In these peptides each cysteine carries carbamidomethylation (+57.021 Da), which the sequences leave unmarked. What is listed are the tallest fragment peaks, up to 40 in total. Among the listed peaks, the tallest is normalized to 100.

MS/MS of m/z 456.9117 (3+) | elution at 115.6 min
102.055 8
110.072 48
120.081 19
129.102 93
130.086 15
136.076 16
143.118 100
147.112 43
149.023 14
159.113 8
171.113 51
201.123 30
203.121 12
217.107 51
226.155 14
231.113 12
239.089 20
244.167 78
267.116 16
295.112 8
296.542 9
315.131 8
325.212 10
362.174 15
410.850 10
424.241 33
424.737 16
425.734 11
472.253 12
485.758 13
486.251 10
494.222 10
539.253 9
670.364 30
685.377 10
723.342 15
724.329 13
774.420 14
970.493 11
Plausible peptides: not identified

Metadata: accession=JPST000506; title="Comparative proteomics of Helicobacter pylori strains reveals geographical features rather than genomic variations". The sample: organism: Helicobacter pylori. The proteins were cleaved with trypsin.